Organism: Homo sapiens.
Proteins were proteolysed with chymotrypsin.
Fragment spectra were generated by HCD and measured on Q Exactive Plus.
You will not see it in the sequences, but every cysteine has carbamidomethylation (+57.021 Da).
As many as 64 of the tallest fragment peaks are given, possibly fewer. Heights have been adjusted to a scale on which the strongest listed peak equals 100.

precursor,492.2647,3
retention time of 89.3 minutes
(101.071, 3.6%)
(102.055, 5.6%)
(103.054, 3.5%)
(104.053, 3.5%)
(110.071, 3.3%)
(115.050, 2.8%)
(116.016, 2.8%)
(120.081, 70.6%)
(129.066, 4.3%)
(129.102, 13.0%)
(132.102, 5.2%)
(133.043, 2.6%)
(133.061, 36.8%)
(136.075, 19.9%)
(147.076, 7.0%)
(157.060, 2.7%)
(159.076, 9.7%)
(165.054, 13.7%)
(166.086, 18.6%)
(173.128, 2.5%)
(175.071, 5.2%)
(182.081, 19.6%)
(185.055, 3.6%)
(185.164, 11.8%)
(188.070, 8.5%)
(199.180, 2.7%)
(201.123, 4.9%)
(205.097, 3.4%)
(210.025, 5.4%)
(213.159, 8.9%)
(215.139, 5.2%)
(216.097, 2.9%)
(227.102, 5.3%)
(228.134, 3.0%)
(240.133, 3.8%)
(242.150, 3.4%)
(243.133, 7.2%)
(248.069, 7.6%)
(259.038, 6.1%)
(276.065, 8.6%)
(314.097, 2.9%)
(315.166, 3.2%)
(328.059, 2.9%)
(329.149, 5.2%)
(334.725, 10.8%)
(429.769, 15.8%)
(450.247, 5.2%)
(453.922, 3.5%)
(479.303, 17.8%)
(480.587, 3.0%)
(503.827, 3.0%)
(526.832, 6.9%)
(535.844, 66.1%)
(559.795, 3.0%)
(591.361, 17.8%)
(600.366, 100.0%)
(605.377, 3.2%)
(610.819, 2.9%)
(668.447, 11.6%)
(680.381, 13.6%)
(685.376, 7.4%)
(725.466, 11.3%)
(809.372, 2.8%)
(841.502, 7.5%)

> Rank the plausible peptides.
{"DCELVPRRVAIF": 0.99}

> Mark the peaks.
[(166.09, "y1"), (605.38, "y5"), (429.77, "y7++"), (479.30, "y8++"), (535.84, "y9++"), (600.37, "y10++"), (680.38, "y11++"), (453.92, "y11+++"), (276.07, "b2"), (841.50, "y7-NH3"), (591.36, "y10-H2O++"), (248.07, "a2"), (185.16, "internal-LV-CO"), (213.16, "internal-LV"), (215.14, "internal-EL-CO"), (243.13, "internal-EL"), (102.06, "E immonium"), (120.08, "F immonium"), (133.04, "C(cam) immonium")]